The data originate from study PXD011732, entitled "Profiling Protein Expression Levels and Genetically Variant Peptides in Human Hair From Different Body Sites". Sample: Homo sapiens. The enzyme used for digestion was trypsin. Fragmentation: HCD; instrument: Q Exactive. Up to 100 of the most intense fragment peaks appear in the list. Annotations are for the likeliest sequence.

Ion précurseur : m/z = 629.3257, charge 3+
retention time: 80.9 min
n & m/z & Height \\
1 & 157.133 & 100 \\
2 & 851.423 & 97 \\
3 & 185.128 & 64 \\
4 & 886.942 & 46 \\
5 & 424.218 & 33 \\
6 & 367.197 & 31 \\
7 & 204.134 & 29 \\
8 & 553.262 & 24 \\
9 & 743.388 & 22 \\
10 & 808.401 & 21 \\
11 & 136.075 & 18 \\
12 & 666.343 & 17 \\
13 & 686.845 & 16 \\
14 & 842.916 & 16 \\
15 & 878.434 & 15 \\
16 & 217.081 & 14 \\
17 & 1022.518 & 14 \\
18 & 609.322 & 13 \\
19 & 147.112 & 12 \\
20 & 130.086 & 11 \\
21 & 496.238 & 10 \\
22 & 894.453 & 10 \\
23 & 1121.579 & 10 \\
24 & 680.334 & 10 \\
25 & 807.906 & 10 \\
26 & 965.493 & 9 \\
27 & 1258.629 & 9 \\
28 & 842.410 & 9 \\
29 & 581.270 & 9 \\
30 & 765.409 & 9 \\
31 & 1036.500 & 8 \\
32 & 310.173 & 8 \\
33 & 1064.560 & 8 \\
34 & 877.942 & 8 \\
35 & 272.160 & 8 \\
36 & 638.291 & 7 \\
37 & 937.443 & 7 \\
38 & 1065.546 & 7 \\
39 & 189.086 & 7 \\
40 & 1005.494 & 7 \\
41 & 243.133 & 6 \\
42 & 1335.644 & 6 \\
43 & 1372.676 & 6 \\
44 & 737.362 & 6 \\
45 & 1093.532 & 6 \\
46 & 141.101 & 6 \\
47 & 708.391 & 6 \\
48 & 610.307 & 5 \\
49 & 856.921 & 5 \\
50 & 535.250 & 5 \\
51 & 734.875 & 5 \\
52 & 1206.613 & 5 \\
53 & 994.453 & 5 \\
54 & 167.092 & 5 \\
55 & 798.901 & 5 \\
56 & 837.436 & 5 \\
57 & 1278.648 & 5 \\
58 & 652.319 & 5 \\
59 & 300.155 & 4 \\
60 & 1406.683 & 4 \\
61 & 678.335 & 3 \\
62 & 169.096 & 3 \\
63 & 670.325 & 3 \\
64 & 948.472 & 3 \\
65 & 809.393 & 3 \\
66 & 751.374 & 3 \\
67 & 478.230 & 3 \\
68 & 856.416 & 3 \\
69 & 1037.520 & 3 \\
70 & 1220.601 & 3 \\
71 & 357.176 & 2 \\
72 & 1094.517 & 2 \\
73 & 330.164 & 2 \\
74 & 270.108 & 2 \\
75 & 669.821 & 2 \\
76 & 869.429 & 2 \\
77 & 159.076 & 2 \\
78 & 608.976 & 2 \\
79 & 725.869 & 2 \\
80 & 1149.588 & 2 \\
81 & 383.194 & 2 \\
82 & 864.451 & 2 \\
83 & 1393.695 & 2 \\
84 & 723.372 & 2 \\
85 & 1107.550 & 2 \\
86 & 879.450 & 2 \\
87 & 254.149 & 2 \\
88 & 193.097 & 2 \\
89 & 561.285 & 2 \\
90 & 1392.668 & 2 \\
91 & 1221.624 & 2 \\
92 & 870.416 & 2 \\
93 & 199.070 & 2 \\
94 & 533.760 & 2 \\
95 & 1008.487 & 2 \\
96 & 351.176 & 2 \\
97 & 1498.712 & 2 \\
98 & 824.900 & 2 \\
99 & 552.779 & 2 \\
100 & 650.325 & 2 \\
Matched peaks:
- 147.11: y1
- 310.17: y2
- 367.20: y3
- 553.26: y4
- 666.34: y5
- 765.41: y6
- 894.45: y7
- 1022.52: y8
- 1258.63: y10
- 1372.68: y11
- 686.85: y11++
- 743.39: y12++
- 807.91: y13++
- 851.42: y14++
- 886.94: y15++
- 185.13: b2
- 272.16: b3
- 383.19: b7++
- 864.45: b8
- 561.29: b10++
- 130.09: y1-NH3
- 535.25: y4-H2O
- 1005.49: y8-NH3
- 678.34: y11-NH3++
- 734.88: y12-NH3++
- 798.90: y13-H2O++
- 842.41: y14-H2O++
- 842.92: y14-NH3++
- 877.94: y15-H2O++
- 878.43: y15-NH3++
- 254.15: b3-H2O
- 424.22: b8-NH3++
- 751.37: b13-H2O++
- 157.13: a2
- 159.08: int(AS)
- 189.09: int(SE-CO)
- 199.07: int(SE-H2O)
- 217.08: int(SE)
- 243.13: int(EL)
- 300.16: int(LE[+57.0215])
- 330.16: int(SEL)
- 351.18: int(NHV)
- 357.18: int(ELN)
- 136.08: immonium Y
Candidate peptides:
#1 LASELNHVQEVLE[+57.0215]GYK (0.45)
#2 LASELNHVQE[+57.0215]VLEGYK (0.15)
#3 LASELNH[+57.0215]VQEVLEGYK (0.10)
The fragments leave the site open.